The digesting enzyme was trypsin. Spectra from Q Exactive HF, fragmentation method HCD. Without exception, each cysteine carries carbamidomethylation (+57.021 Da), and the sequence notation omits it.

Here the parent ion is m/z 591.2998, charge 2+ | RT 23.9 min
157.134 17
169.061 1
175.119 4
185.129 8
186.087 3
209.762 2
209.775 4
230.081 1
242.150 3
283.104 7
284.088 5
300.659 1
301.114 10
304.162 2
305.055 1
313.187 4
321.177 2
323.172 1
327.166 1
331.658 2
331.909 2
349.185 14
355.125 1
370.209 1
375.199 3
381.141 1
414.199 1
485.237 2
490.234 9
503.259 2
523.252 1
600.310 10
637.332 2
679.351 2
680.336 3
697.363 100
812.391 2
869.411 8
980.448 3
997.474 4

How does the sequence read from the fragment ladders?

Converting the precursor at m/z 591.2998 (2+) to neutral mass gives 1180.585 Da.

From a start of water plus a proton (19.018), the y ions read from the C-terminal end:
y1 175.119: +156.101 = R
y2 304.162: +129.043 = E
y3 375.199: +71.037 = A
y4 503.259: +128.060 = Q
y5 600.310: +97.051 = P
y6 697.363: +97.053 = P
y7 812.391: +115.028 = D
y8 869.411: +57.020 = G
y9 997.474: +128.063 = Q
Step from the final y ion to the whole peptide (MH+): 184.12 = maybe A + L/I; order not shown

b series read N-terminus first; origin at a proton (1.007):
b2 185.129: +184.122 = maybe A + L/I; order not shown
b3 313.187: +128.058 = Q
b4 370.209: +57.022 = G
b5 485.237: +115.028 = D

Sequence with mass gaps: {184.122}QGDPPQAER.

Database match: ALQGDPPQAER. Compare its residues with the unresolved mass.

184.122 = AL (calculated 184.121)
Total: 1180.584 Da calculated, 1180.585 Da from the precursor.

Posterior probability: 99%
Identified fragments: a2 = 157.134, y1 = 175.119, b2 = 185.129, int(QG) = 186.087, int(LQ) = 242.150, y5²⁺ = 300.659, int(QGD) = 301.114, y2 = 304.162, b3 = 313.187, int(PPQ) = 323.172, y6²⁺ = 349.185, b4 = 370.209, y3 = 375.199, int(LQGD) = 414.199, b5 = 485.237, y9-H2O²⁺ = 490.234, y4 = 503.259, int(PPQAE) = 523.252, y5 = 600.310, y6-NH3 = 680.336, y6 = 697.363, y7 = 812.391, y8 = 869.411, y9-NH3 = 980.448, y9 = 997.474